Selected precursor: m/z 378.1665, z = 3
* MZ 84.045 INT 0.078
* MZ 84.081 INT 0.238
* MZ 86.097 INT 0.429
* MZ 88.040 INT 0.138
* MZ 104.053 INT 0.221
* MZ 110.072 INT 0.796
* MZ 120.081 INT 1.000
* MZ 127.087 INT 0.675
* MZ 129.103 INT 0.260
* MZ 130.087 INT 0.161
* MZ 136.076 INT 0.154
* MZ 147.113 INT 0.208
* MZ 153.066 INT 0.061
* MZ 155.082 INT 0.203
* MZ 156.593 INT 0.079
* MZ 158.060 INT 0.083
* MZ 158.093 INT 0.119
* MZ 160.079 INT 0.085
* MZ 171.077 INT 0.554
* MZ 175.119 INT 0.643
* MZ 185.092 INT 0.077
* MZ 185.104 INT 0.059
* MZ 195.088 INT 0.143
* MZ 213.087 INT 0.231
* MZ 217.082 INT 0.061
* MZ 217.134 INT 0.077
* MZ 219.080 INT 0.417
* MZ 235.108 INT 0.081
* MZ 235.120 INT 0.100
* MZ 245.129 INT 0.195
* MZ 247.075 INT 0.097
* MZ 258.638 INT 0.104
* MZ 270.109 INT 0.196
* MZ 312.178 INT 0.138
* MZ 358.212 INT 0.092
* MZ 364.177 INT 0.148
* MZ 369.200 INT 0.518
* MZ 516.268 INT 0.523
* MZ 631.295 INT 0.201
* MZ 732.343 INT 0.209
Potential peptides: {"GPDMTDFGHR": "99%"}
Modified residues: none; Elemental formula: C47H69N15O16S; Mass error: +0.8 ppm; Intensity explained: 70%; Cleavages seen: 8 of 9; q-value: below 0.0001
Fragment assignments: D immonium = 88.04; M immonium = 104.05; H immonium = 110.07; F immonium = 120.08; a2 = 127.09; b2 = 155.08; y2 2+ = 156.59; y1-NH3 = 158.09; y1 = 175.12; internal-PD-CO = 185.09; y3 2+ = 185.10; internal-GH = 195.09; internal-PD = 213.09; internal-TD = 217.08; internal-DM-CO = 219.08; internal-DM = 247.08; y4 2+ = 258.64; b3 = 270.11; y2 = 312.18; y3 = 369.20; y4 = 516.27; y5 = 631.30; y6 = 732.34

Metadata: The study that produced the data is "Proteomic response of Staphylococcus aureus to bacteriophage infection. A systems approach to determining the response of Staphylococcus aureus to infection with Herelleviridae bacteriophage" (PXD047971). Organism: Staphylococcus aureus. Recorded for this sample: strain: SA191REV (sequence type 239); material: cells; medium: LB. The sample was digested using trypsin. The peptides were measured on Q Exactive HF.